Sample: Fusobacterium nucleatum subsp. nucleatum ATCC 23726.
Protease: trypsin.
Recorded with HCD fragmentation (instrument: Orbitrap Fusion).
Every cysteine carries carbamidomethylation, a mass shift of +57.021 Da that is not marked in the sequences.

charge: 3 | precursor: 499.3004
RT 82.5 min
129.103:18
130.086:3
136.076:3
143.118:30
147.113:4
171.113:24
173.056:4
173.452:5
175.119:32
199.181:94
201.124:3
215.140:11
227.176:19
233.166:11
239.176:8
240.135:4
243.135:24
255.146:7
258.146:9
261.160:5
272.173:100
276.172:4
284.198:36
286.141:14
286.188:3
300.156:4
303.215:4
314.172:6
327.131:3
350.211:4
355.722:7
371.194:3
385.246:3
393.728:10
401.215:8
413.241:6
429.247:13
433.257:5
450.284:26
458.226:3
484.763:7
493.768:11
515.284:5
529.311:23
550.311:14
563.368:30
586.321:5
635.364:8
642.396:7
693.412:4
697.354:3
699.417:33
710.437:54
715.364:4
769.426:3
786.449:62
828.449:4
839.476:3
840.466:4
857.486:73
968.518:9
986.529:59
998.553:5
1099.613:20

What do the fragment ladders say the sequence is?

From precursor m/z 499.3004 and charge 3+, the neutral mass comes to 1494.879 Da.

y ions: C-terminus first, starting mass water plus a proton (19.018):
y1 175.119: +156.101 = R
y2 272.173: +97.054 = P
y3 401.215: +129.042 = E
y4 529.311: +128.096 = K
y5 642.396: +113.085 = L/I
y6 699.417: +57.021 = G
y7 786.449: +87.032 = S
y8 857.486: +71.037 = A
y9 986.529: +129.043 = E
y10 1099.613: +113.084 = L/I
Subtract the last y ion from the whole peptide (MH+): 396.27 = a gap of unknown composition

We read the b series from the N-terminus, starting from a proton (1.007):
b2 227.176: +226.169 = a mass that would fit L/I + L/I
b3 284.198: +57.022 = G

Across the two ladders, b 284.198 to the complement of y 1099.613: 113.08 = L/I

Reading, N- to C-terminus: {226.169}GLLEASGLKEPR (unresolved stretches are given as masses). L stands for leucine or isoleucine, which have the same mass.

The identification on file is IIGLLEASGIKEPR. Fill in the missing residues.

Gap 226.169 -> II (226.168)
Calculated mass 1494.877 Da; observed 1494.879 Da.

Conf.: 99%
Ion assignments: y1 (175.119), y2 (272.173), y3 (401.215), y4 (529.311), y5 (642.396), y6 (699.417), y6^2 (350.211), y7 (786.449), y7^2 (393.728), y8 (857.486), y8^2 (429.247), y9 (986.529), y9^2 (493.768), y10 (1099.613), y10^2 (550.311), y12^2 (635.364), b2 (227.176), b3 (284.198), y2-NH3 (255.146), y7-NH3 (769.426), y8-H2O (839.476), y8-NH3 (840.466), y9-H2O (968.518), y9-H2O^2 (484.763), a2 (199.181), int. IG-CO (143.118), int. IG (171.113), int. LE-CO (215.140), int. KE-H2O (240.135), int. LE (243.135), int. KE (258.146), int. LEA (314.172), int. GLLE (413.241)